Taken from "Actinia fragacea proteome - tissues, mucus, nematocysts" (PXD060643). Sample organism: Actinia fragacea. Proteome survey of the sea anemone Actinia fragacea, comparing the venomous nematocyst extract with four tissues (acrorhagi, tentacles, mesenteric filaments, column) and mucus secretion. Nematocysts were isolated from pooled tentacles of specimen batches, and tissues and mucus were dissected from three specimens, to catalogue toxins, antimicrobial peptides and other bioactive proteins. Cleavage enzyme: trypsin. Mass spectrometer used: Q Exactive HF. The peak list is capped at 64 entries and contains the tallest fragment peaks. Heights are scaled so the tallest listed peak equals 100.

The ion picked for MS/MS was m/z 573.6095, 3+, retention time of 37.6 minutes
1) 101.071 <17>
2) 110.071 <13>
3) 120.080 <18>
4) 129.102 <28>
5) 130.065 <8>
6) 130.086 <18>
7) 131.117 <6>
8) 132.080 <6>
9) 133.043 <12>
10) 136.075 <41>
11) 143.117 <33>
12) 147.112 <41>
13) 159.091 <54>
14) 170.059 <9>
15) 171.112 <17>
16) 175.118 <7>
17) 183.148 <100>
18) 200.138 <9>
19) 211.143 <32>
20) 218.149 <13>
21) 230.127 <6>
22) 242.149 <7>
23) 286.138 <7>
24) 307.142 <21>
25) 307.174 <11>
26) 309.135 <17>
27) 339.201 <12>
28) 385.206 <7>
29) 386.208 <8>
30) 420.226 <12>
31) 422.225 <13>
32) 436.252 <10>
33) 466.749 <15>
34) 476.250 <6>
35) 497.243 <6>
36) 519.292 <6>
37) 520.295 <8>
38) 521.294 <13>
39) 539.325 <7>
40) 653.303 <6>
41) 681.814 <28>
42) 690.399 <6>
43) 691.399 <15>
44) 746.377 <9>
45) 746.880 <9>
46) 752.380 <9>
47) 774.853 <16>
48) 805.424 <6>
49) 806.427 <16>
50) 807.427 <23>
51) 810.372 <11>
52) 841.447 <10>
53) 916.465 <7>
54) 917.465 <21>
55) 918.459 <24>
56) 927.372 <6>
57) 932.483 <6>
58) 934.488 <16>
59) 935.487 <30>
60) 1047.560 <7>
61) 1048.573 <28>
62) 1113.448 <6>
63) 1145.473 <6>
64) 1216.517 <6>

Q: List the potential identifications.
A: VAWGEEDARPGDAFAK
Est. probability: 0.99
Runners-up: none close

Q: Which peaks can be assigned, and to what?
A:
120.080  immonium F
129.102  y1-H2O
130.086  y1-NH3
143.117  a2
147.112  y1
159.091  immonium W
171.112  b2
200.138  y2-H2O
218.149  y2
422.225  y8-H2O++
436.252  y4
466.749  y9++
653.303  y12++
681.814  y13++
774.853  y14++
810.372  y15++
932.483  y9

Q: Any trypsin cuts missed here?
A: Zero missed sites.

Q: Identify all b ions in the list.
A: b2.